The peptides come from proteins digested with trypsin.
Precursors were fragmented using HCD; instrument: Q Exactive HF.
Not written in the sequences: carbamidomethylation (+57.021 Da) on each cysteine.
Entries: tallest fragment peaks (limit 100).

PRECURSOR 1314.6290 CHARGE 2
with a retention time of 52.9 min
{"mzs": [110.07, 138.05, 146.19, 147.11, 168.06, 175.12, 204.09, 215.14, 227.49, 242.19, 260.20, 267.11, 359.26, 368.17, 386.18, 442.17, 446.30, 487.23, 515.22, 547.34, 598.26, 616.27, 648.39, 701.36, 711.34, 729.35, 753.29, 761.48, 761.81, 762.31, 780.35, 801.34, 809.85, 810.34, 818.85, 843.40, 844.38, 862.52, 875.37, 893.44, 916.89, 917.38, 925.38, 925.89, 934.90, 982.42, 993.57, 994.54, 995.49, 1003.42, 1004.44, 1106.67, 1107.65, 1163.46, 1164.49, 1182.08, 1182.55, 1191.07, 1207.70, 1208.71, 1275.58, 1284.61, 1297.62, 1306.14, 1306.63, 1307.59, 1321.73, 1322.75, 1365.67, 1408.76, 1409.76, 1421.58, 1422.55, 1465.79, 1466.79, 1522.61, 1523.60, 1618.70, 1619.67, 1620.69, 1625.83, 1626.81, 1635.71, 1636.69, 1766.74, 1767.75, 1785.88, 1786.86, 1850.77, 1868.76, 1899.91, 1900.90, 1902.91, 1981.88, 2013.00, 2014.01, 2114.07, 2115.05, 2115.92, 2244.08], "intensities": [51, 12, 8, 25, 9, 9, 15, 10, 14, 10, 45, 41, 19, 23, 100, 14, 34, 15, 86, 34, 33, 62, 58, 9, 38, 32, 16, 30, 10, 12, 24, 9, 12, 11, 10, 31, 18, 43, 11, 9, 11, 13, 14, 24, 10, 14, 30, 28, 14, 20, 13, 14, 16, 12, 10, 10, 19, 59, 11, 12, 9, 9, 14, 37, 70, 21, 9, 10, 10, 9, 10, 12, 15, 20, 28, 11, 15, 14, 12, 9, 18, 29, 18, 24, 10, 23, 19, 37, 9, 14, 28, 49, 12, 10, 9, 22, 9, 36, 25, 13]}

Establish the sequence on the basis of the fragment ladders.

From precursor m/z 1314.6290 and charge 2+, the neutral mass comes to 2627.243 Da.

Here is the y series, read from the C-terminus and starting from water plus a proton (19.018):
y1 147.11: +128.09 = K
y2 260.20: +113.09 = L/I
y3 359.26: +99.06 = V
y4 446.30: +87.04 = S
y5 547.34: +101.04 = T
y6 648.39: +101.05 = T
y7 761.48: +113.09 = L/I
y8 862.52: +101.04 = T
y9 993.57: +131.05 = M
y10 1106.67: +113.10 = L/I
y11 1207.70: +101.03 = T
y12 1321.73: +114.03 = N
y13 1408.76: +87.03 = S
y14 1465.79: +57.03 = G
y15 1625.83: +160.04 = C(+57.02)
y16 1785.88: +160.05 = C(+57.02)
y17 1899.91: +114.03 = N
y18 2013.00: +113.09 = L/I
From the final y ion to the whole peptide (MH+): 615.25 = a gap that this step does not resolve

b series, N-terminal residue first, counted from a proton (1.007):
b ion 386.18: +385.17 = a gap that this step does not resolve
b ion 515.22: +129.04 = E
b ion 616.27: +101.05 = T
b ion 729.35: +113.08 = L/I
b ion 843.40: +114.05 = N
b ion 1003.42: +160.02 = C(+57.02)
b ion 1163.46: +160.04 = C(+57.02)
b ion 1522.61: +359.15 = a gap that this step does not resolve
b ion 1635.71: +113.10 = L/I
b ion 1766.74: +131.03 = M

What the steps support is [gap 385.17]ETLNCCGSNTLMTLTTSVLK; they leave the rest open. I and L are not distinguished.

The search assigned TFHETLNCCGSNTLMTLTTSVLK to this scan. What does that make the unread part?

- TFH: calculated 385.175, observed 385.17
Peptide mass: 2627.239 Da (calculated).

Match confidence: near certain, 99%
Peak labels: [(386.18, "b3"), (515.22, "b4"), (1306.63, "precursor-NH3(2+)+i"), (616.27, "b5"), (648.39, "y6"), (110.07, "H immonium"), (260.20, "y2"), (862.52, "y8"), (267.11, "internal HE"), (711.34, "b6-H2O"), (1306.14, "precursor-NH3(2+)"), (446.30, "y4"), (547.34, "y5"), (598.26, "b5-H2O"), (729.35, "b6"), (843.40, "b7"), (761.48, "y7"), (993.57, "y9"), (1899.91, "y17"), (1466.79, "y14+i"), (147.11, "y1"), (925.89, "b16-NH3(2+)"), (368.17, "b3-H2O"), (1003.42, "b8"), (1465.79, "y14"), (359.26, "y3"), (1785.88, "y16"), (1635.71, "b14"), (1625.83, "y15"), (753.29, "b13-NH3(2+)"), (487.23, "a4"), (925.38, "b16-H2O(2+)"), (982.42, "b17-NH3(2+)"), (1106.67, "y10"), (1163.46, "b9"), (1421.58, "b12"), (762.31, "b13(2+)+i"), (1208.71, "y11+i"), (809.85, "b14-NH3(2+)"), (1207.70, "y11"), (875.37, "b15-NH3(2+)"), (1522.61, "b13"), (1182.08, "y21-NH3(2+)"), (1766.74, "b15"), (761.81, "b13(2+)"), (215.14, "internal TL"), (1322.75, "y12+i"), (1409.76, "y13+i"), (242.19, "y2-H2O"), (1850.77, "b16-NH3"), (1408.76, "y13"), (701.36, "a6"), (893.44, "y16(2+)"), (1321.73, "y12"), (2013.00, "y18")]